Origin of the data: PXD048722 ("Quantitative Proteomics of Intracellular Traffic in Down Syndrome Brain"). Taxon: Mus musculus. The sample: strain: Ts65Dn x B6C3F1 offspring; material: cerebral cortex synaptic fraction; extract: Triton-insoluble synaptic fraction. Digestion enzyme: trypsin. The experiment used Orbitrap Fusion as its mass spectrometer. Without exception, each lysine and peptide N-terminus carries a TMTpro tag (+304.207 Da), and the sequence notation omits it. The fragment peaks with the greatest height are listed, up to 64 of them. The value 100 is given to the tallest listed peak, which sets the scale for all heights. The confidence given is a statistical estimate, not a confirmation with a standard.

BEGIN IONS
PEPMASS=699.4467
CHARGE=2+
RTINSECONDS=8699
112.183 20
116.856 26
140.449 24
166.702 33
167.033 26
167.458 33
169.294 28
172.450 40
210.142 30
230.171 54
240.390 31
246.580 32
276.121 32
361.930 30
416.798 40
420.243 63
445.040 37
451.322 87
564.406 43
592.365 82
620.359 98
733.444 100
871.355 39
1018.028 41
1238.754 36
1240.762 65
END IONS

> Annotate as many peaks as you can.
| m/z | ion |
|---|---|
| 451.322 | y1 +K |
| 564.406 | y2 +L |
| 420.243 | b1 +D |
| 620.359 | b3 +SL |
| 733.444 | b4 +L |
| 592.365 | a3 |

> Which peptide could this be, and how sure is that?
DSLLTLK [0.95]

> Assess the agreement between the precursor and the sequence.
Using the theoretical m/z of 699.4466, one obtains an error of +0.1 ppm.

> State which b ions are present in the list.
b1, b3 and b4.